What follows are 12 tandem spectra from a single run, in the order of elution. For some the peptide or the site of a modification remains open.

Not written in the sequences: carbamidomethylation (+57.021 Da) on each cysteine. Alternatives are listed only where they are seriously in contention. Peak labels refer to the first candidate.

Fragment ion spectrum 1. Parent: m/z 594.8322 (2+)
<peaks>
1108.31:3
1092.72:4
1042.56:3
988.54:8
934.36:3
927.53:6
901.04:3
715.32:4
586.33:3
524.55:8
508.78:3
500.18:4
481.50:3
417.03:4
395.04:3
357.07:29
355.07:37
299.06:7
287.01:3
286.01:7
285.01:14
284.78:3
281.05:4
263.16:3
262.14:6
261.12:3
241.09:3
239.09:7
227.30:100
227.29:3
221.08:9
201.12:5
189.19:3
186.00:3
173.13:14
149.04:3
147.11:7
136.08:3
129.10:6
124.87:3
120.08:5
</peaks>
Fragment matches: 129.10 y1-H2O; 147.11 y1; 173.13 a2; 201.12 b2; 262.14 y2; 586.33 b6; 927.53 b9; 988.54 y9; 1042.56 b10
Potential peptides:
#1 TVATGRDIIDK 0.90
Modified residues: none | Precursor error: -1.0 ppm | Backbone bonds with an ion: 4 of 10 | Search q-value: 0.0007

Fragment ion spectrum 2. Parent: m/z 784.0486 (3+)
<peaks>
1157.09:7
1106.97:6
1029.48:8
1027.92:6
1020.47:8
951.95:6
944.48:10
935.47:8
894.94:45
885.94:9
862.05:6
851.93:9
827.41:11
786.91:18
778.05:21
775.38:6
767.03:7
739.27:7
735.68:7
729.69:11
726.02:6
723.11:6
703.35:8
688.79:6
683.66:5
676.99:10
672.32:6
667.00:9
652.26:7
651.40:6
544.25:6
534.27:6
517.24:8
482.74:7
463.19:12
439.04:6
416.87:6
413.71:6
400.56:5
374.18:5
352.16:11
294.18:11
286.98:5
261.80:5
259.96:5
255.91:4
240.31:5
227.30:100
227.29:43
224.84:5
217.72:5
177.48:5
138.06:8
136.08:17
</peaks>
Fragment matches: 136.08 immonium Y; 294.18 y2; 463.19 b4; 482.74 y8^2; 544.25 b5-H2O; 729.69 y20^3; 778.05 precursor-H2O^3; 786.91 y14^2; 827.41 y7; 885.94 y16-H2O^2; 894.94 y16^2; 935.47 y17-H2O^2; 944.48 y17^2; 1020.47 b19-NH3^2
Potential peptides:
#1 YGNQVSEHTLGTVHTHSAHFK 0.90
Modified residues: none | Precursor error: -0.5 ppm | Backbone bonds with an ion: 7 of 20 | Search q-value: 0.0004

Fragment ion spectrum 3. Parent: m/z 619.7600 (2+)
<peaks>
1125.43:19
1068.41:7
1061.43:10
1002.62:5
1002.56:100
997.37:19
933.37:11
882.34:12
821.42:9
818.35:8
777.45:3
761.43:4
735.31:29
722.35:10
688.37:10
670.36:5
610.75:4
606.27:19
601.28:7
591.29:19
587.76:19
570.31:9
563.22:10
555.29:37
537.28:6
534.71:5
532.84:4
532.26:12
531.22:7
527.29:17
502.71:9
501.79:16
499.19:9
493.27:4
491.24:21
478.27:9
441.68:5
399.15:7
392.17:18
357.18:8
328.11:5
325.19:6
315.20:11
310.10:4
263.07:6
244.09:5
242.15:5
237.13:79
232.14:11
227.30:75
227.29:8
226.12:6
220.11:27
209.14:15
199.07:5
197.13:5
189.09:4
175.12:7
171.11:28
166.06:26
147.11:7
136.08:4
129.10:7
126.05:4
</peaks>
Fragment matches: 171.11 b2; 175.12 y1; 232.14 y2; 242.15 b3; 244.09 int(GAD); 357.18 b4; 392.17 y3; 441.68 y7^2; 491.24 y4; 499.19 y8^2; 502.71 y9-CH4SO^2; 531.22 y10-CH4SO^2; 534.71 y9^2; 563.22 y10^2; 587.76 precursor-CH4SO^2; 606.27 y5; 610.75 precursor-H2O^2; 735.31 y6; 818.35 y7-CH4SO; 882.34 y7; 933.37 y8-CH4SO; 997.37 y8; 1061.43 y10-CH4SO; 1068.41 y9; 1125.43 y10
Potential peptides:
#1 LGADM(+15.99)EDVCGR 0.99
Modified residues: oxidation on M5 | Precursor error: -1.0 ppm | Backbone bonds with an ion: 10 of 10 | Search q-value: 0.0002
Probably co-isolated: VHPQVTVYPAK (2+, m/z 619.85): 147.11 y1; 237.13 b2; 315.20 y3; 478.27 y4; 761.43 b7; 777.45 y7; 1002.56 y9

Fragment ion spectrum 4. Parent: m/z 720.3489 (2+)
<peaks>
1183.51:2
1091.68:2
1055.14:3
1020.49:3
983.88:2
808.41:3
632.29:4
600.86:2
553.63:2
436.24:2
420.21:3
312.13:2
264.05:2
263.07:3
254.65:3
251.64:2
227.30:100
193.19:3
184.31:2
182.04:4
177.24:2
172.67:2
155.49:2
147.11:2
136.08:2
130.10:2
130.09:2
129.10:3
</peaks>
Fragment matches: 129.10 y1-H2O; 130.09 y1-NH3; 136.08 immonium Y; 147.11 y1; 420.21 y4; 632.29 y6; 808.41 b6; 1020.49 b8
Potential peptides:
#1 YNRFLNPDGSEK 0.90
Modified residues: none | Precursor error: -0.6 ppm | Backbone bonds with an ion: 3 of 11 | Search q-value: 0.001

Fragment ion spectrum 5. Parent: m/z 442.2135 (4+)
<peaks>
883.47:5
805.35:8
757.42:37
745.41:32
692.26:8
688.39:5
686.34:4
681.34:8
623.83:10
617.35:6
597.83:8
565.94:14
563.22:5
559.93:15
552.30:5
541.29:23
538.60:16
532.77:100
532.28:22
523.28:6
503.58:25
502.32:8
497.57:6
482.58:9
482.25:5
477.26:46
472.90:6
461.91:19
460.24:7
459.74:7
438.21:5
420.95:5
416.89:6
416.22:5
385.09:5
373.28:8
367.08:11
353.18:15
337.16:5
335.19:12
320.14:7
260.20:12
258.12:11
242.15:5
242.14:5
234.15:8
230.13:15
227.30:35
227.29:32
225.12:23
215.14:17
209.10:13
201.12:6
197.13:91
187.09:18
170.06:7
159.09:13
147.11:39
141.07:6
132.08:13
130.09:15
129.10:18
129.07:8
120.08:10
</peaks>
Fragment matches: 120.08 immonium F; 129.10 y1-H2O; 130.09 y1-NH3; 147.11 y1; 230.13 a2; 234.15 y2; 258.12 b2; 335.19 y3; 416.22 y11^3; 503.58 y13^3; 623.83 y11^2; 681.34 y12^2
Potential peptides:
#1 AWM(+15.99)DGSHRDIFVTSK 0.90
Modified residues: oxidation on M3 | Precursor error: -0.3 ppm | Backbone bonds with an ion: 6 of 14 | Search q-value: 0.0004

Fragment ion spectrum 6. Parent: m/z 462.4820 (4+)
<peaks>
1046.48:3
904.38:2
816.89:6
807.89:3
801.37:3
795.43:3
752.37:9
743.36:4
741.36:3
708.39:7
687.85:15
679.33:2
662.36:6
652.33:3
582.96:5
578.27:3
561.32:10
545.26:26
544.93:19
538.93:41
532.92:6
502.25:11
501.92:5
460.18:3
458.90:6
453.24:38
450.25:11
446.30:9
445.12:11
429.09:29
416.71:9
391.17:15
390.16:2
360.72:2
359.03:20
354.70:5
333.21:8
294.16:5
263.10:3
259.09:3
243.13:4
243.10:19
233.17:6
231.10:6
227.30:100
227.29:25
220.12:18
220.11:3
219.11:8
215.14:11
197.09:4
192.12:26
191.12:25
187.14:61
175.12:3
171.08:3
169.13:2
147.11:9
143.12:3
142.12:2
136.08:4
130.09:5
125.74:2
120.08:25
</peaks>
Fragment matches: 120.08 immonium F; 175.12 y1; 187.14 a2; 215.14 b2; 294.16 y4^2; 416.71 y7^2; 450.25 y3; 458.90 y12^3; 501.92 y13^3; 544.93 y14^3; 545.26 y14^3 isotope; 652.33 y11^2; 679.33 y12-NH3^2; 687.85 y12^2; 743.36 y13-H2O^2; 752.37 y13^2; 807.89 y14-H2O^2; 816.89 y14^2
Potential peptides:
#1 TLEEAIRSDTSGHFQR 0.99
Modified residues: none | Precursor error: +1.1 ppm | Backbone bonds with an ion: 8 of 15 | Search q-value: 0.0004
Probably co-isolated: QSFDLSVK (2+, m/z 462.25): 147.11 y1; 333.21 y3; 446.30 y4; 561.32 y5; 708.39 y6; 795.43 y7

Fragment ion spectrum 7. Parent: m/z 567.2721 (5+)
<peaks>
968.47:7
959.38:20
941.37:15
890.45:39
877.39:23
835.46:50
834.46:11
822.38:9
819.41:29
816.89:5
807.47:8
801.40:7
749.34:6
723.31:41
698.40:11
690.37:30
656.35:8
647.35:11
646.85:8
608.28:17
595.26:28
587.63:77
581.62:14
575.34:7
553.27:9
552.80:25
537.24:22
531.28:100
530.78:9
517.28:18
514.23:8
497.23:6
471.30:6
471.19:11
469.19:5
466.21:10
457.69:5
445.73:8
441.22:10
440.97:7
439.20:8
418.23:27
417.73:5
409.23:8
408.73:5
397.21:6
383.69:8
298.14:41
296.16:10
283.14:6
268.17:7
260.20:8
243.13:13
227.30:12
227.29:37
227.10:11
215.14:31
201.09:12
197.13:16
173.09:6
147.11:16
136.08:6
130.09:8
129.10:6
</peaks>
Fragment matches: 129.10 y1-H2O; 130.09 y1-NH3; 136.08 immonium Y; 147.11 y1; 397.21 y7^2; 471.19 b9-H2O^2; 587.63 y16^3; 646.85 y12^2; 647.35 y12^2 isotope; 656.35 y6; 941.37 b9-H2O; 959.38 b9
Potential peptides:
#1 LGDHGYDNSLPSM(+15.99)HPFLAAHGPAFHK 0.60
Probably co-isolated: ELAEDDSILK (2+, m/z 566.79): 243.13 b2; 260.20 y2; 575.34 y5; 690.37 y6; 819.41 y7; 890.45 y8

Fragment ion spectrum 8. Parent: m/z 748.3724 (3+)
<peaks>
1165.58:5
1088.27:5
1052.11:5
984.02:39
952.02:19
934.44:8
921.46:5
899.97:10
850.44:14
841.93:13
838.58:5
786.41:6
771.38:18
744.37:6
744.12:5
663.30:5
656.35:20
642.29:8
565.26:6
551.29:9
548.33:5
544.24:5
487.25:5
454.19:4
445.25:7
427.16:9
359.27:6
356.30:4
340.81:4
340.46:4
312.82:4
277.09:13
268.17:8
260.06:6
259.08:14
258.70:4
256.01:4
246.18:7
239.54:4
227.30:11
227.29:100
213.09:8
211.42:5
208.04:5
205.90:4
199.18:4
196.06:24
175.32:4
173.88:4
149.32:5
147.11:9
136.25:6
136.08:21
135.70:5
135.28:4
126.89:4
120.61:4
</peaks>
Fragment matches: 147.11 y1; 213.09 b2-CH4SO; 246.18 y2; 259.08 b2-H2O; 268.17 int(PAV); 277.09 b2; 359.27 y3; 427.16 b4-H2O; 544.24 b5; 656.35 y18^3; 786.41 y14^2; 841.93 y15-NH3^2; 850.44 y15^2; 899.97 y16^2; 952.02 y18-CH4SO^2; 984.02 y18^2
Potential peptides:
#1 EM(+15.99)PAVQLDTQHM(+15.99)GTDVVIVK 0.90
Modified residues: oxidation on M2 and oxidation on M12 | Precursor error: -0.9 ppm | Backbone bonds with an ion: 7 of 19 | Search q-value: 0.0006

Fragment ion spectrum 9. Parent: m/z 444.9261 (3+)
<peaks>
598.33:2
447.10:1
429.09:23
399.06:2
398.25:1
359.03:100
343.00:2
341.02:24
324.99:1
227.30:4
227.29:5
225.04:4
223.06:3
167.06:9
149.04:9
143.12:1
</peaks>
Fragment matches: 398.25 b3; 598.33 b5
Potential peptides:
#1 QRLAEVALAYAK 0.60

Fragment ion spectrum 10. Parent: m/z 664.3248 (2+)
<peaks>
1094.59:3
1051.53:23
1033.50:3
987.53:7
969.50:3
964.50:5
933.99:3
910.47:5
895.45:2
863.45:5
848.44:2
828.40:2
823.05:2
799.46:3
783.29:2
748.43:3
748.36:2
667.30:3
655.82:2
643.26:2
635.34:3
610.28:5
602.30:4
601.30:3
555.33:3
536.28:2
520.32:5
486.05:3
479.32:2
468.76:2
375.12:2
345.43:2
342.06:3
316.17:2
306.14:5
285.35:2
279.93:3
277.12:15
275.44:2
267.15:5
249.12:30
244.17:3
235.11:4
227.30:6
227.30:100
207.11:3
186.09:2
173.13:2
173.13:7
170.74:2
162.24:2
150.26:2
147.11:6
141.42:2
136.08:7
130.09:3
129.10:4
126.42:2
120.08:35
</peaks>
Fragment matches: 120.08 immonium F; 129.10 y1-H2O; 130.09 y1-NH3; 147.11 y1; 249.12 a2; 277.12 b2; 520.32 y4; 635.34 y5; 748.43 y6; 799.46 y7-CH4SO; 863.45 y7; 964.50 y8; 987.53 y9-CH4SO; 1051.53 y9
Potential peptides:
#1 FESTDLDM(+15.99)LIK 0.99
Modified residues: oxidation on M8 | Precursor error: -2.0 ppm | Backbone bonds with an ion: 7 of 10 | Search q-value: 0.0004

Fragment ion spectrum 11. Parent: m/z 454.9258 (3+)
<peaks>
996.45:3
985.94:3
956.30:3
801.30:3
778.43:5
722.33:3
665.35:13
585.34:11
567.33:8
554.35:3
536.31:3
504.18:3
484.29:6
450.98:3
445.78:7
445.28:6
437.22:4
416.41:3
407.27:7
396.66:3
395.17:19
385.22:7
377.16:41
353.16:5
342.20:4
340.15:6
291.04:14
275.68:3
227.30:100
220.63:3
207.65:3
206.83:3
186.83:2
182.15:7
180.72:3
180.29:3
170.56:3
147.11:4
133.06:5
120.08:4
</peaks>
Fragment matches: 120.08 immonium F; 147.11 y1; 385.22 b3; 407.27 y3; 484.29 b4; 536.31 y4; 567.33 b5-H2O; 585.34 b5; 665.35 y5; 778.43 y6
Potential peptides:
#1 DRLVTLEEFLK 0.99
Modified residues: none | Precursor error: +0.1 ppm | Backbone bonds with an ion: 7 of 10 | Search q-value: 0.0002

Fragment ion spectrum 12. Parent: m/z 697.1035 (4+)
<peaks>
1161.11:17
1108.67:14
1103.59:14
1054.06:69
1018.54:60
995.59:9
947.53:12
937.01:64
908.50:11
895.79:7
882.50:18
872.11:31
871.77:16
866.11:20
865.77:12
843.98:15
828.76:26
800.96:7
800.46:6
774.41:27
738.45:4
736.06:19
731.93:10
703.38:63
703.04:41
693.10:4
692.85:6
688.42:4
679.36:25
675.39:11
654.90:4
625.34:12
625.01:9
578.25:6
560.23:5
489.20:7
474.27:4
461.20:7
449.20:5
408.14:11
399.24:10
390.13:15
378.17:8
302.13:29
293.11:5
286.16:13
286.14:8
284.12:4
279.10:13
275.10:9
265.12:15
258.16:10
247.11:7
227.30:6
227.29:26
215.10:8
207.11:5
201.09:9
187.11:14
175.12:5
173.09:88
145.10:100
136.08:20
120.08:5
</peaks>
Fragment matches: 120.08 immonium F; 136.08 immonium Y; 145.10 a2; 173.09 b2; 175.12 y1; 187.11 int(DV-CO); 201.09 int(AE); 215.10 int(DV); 265.12 int(EY-CO); 275.10 int(EY-H2O); 279.10 int(YD); 284.12 b3-H2O; 286.14 int(DVA); 293.11 int(EY); 302.13 b3; 378.17 int(YDV); 390.13 int(EYD-H2O); 408.14 int(EYD); 449.20 int(YDVA); 474.27 y8^2; 625.01 y16^3; 625.34 y16^3 isotope; 675.39 y11^2; 679.36 y17^3; 692.85 precursor-NH3^4; 693.10 precursor-NH3^4 isotope; 703.04 y18^3; 703.38 y18^3 isotope; 731.93 y12^2; 736.06 y19^3; 774.41 y20^3; 800.46 y13^2; 800.96 y13^2 isotope; 828.76 y21^3; 843.98 y14^2; 871.77 y22^3; 872.11 y22^3 isotope; 908.50 y15^2; 937.01 y16^2; 947.53 y8; 1018.54 y17^2; 1054.06 y18^2; 1103.59 y19^2; 1161.11 y20^2
Potential peptides:
#1 TAEYDVAYGESHLFRVPSYQALLR 0.99
Modified residues: none | Precursor error: -0.8 ppm | Backbone bonds with an ion: 14 of 23 | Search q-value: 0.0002
Probably co-isolated: WVLIGSPLVGQPK (2+, m/z 697.41): 286.16 b2; 399.24 b3; 738.45 y7; 882.50 y9; 995.59 y10; 1108.67 y11

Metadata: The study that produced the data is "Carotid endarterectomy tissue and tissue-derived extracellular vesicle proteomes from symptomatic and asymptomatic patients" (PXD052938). The sample was taken from Homo sapiens. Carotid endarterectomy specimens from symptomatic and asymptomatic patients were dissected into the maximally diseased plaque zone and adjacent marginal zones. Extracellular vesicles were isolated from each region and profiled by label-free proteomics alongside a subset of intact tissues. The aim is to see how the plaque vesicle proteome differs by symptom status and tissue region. Proteins were proteolysed with trypsin. Recorded with HCD fragmentation (instrument: Orbitrap Exploris 480).